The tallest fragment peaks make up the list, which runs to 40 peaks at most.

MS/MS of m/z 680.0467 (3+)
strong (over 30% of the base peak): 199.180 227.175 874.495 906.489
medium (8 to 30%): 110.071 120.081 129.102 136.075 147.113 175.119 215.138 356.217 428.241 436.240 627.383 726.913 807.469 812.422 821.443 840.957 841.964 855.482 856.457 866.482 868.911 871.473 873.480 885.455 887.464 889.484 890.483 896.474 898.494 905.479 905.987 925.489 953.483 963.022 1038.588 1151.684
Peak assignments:
175.119  y1 +R
627.383  y5
887.464  y7 +P(ox)M(ox)
841.964  y14++
906.489  y15++ +E
963.022  y16++ +L
227.175  b2 +LL
356.217  b3 +E
1038.588  b9
1151.684  b10 +L
199.180  a2
Rank 1: LLEVDNRVVLP(ox)M(ox)ELPIR, 25% or another sequence or form, 75%
Observed mass: 2037.118 Da

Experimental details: Species in the dataset: Homo sapiens and Mus musculus. Conditions of this sample: strain: C57BL/6; material: cerebellum; genotype: Sacs knockout; extract: whole tissue lysate (8 M urea); method: Orbitrap Exploris 480. Enzymatic digestion was performed using trypsin. Precursors were fragmented using HCD.